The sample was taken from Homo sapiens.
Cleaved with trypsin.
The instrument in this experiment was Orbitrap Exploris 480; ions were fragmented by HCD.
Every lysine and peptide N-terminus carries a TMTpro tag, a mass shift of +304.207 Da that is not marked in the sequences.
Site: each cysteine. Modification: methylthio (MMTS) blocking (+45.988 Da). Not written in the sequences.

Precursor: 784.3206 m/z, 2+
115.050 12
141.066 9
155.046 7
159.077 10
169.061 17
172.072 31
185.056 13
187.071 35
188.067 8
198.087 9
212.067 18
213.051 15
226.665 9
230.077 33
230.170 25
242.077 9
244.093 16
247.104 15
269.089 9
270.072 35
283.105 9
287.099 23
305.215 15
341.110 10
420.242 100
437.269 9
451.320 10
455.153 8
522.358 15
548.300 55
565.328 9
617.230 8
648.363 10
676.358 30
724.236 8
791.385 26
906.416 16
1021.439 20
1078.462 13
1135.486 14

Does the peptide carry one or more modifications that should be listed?
Negative.

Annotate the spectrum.
247.10 (y2 +NN), 420.24 (b1 +D), 548.30 (b2 +Q), 676.36 (b3 +Q), 791.39 (b4 +D), 906.42 (b5 +D), 1021.44 (b6 +D), 1078.46 (b7 +G), 1135.49 (b8 +G), 115.05 (y1-H2O), 230.08 (y2-NH3), 287.10 (y3-NH3), 648.36 (a3), 159.08 (int(GE-CO)), 169.06 (int(GE-H2O)), 172.07 (int(GN)), 187.07 (int(GE)), 244.09 (int(QD)), 305.22 (intact tag)

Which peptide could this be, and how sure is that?
DQQDDDGGEGNN 99%

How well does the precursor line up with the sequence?
Referenced to the computed m/z of 784.3250, the error is -5.6 ppm.